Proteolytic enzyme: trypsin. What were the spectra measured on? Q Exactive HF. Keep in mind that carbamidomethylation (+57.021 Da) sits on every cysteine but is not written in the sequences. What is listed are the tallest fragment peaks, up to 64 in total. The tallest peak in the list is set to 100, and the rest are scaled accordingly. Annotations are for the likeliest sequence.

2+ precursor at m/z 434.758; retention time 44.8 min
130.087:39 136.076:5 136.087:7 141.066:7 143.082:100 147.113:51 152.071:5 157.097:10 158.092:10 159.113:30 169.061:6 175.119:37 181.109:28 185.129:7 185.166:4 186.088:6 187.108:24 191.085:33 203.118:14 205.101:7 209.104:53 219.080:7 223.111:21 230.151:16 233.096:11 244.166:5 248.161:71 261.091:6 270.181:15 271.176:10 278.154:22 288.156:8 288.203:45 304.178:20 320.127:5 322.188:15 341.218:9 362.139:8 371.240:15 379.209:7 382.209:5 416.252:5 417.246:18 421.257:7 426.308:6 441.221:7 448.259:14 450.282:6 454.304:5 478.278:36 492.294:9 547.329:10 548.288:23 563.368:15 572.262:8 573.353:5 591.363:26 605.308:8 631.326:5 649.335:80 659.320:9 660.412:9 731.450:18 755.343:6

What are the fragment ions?
b2 (209.104); y1 (147.113); y1-NH3 (130.087); b5 (478.278); a2 (181.109); b6 (591.363); y2 (278.154); b3-H2O (304.178); y7 (731.450); a6 (563.368); int(LVG) (270.181); b3 (322.188); y4 (448.259); y5 (547.329); y6 (660.412); int(ALVG) (341.218); b4 (421.257); a5 (450.282); b6-H2O (573.353)

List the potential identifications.
HALVGLMK - very strong, 99%
Apparently also in the isolation window: SMTMEIR, 2+, precursor 434.21. Ions: y1 (175.119); b2 (219.080); y2 (288.203); b3 (320.127); y3 (417.246); y4 (548.288); y5 (649.335)